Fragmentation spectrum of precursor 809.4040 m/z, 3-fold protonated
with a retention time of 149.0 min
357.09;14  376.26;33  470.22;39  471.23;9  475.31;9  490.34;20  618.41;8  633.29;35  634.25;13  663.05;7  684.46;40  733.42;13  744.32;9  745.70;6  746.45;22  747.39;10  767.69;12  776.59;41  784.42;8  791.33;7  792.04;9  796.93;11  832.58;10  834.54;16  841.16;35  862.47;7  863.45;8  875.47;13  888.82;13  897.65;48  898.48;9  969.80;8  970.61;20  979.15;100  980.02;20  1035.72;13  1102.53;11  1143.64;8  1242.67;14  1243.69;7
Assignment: [+42.0106]-ADQLYLENIDEFVTDQNK[+229.1629]
Confidence: secure, 99%
Modifications: acetylation on the N-terminus and a TMT 6/10/11-plex tag on K18; Formula: C104[13C]4H165N24[15N]O38; Mass error: +2.1 ppm; Backbone bonds with an ion: 11 of 17; Taxon: Homo sapiens; Measured neutral mass: 2425.190 Da; Residues whose order the peaks leave open: A1-Q3, N8-I9, D10-V13
Explained peaks: b3 357.09 | y1 376.26 | b4 470.22 | b4 13C 471.23 | y2 490.34 | y3 618.41 | b5 633.29 | b5 13C 634.25 | y9^2 663.05 | y4 733.42 | b6 746.45 | y11^2 776.59 | b13^2 796.93 | y5 834.54 | y12^2 841.16 | b7 875.47 | y13^2 897.65 | y14^2 979.15 | y15^2 1035.72 | b9 1102.53

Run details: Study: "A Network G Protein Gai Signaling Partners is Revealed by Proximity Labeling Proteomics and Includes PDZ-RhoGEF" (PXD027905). The sample comes from Homo sapiens. The peptides come from proteins digested with trypsin. Fragmentation was carried out by CID, with Orbitrap Fusion as the instrument. Low-resolution MS/MS; allow 0.5 m/z on fragment masses.